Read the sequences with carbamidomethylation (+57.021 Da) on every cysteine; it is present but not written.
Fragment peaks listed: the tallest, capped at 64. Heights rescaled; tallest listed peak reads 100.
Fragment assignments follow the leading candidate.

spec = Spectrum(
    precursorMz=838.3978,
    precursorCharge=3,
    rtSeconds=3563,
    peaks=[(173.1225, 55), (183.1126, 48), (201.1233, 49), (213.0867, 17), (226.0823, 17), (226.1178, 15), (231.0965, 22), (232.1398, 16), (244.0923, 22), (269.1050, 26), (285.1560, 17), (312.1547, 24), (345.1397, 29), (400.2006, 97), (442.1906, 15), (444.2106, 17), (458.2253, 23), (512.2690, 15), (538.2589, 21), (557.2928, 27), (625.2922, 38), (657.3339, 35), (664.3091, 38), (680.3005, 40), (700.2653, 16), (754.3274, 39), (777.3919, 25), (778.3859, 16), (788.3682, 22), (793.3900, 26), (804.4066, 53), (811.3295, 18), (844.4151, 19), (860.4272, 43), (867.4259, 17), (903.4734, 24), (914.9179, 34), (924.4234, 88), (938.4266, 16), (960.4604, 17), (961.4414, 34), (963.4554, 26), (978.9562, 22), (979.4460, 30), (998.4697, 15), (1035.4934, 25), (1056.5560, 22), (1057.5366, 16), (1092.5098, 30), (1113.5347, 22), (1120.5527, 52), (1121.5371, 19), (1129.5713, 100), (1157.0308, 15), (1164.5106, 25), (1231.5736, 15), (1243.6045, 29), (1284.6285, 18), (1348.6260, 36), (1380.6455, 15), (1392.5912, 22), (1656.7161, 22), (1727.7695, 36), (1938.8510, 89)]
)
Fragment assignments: 183.1126 = b2-H2O; 201.1233 = b2; 312.1547 = b3-H2O; 345.1397 = internal-TEN; 400.2006 = y3; 444.2106 = b4; 458.2253 = internal-TENL; 557.2928 = b5; 657.3339 = y6; 804.4066 = y7; 903.4734 = y8; 914.9179 = y16(2+); 978.9562 = y17(2+); 1035.4934 = y18(2+); 1092.5098 = y19(2+); 1129.5713 = y10; 1157.0308 = y20(2+); 1243.6045 = y11; 1727.7695 = y15
ID: VTENLQTAM(ox)EHNPEVFGTVHML (95%)
Modifications: oxidation on M9; Formula: C108H169N29O36S2; Explained intensity: 37%; Cleavages seen: 12 of 21; Protein match: DNA damage-inducible protein 1 (SMACR_01698, A0A8S8ZYK0); Protein positions: 185-206; Observed mass: 2512.172 Da

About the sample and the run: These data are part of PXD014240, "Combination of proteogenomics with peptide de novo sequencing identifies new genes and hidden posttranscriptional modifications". The analysed material came from Sordaria macrospora. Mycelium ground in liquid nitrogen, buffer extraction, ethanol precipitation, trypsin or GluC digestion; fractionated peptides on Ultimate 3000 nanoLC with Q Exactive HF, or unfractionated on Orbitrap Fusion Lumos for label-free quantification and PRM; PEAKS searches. Recorded for this sample: strain: R19027 (wild type); genotype: wild type; genome: PRJNA391581; material: mycelium; time: 7 days; medium: BMM liquid medium; method: trypsin digestion, pH 8. Proteolysis was carried out with trypsin.